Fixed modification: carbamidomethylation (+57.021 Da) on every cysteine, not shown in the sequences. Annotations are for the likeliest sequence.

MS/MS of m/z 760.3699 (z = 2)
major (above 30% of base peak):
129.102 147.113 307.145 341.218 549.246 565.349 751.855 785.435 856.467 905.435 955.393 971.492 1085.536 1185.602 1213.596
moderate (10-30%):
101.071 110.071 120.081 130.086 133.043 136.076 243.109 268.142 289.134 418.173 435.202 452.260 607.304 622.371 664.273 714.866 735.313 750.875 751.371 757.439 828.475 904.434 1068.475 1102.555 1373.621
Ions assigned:
mz,ion
147.113,y1
307.145,y2
435.202,y3
549.246,y4
664.273,y5
735.313,y6
955.393,y8
1068.475,y9
268.142,b2
452.260,b4
565.349,b5
622.371,b6
785.435,b7
856.467,b8
971.492,b9
1085.536,b10
1213.596,b11
607.304,b11(2+)
1373.621,b12
129.102,y1-H2O
130.086,y1-NH3
289.134,y2-H2O
418.173,y3-NH3
757.439,a7
828.475,a8
1185.602,a11
751.371,parent-H2O(2+)
751.855,parent-NH3(2+)
243.109,NQ internal
101.071,imm. Q
133.043,imm. C(cam)
136.076,imm. Y
Match: [-17.0265]-QRALLGYADNQCK (0.99)
Chemical formula: C64H102N20O21S | Calculated monoisotopic mass: 1518.7249 Da | Explained intensity: 81% | Residues whose order the peaks leave open: Q1-R2, A3-L4

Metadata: Sample organism: Homo sapiens. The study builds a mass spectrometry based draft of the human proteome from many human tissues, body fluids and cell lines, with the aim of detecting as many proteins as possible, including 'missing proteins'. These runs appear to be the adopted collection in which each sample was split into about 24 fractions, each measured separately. The digesting enzyme was trypsin. Fragmentation was done with HCD.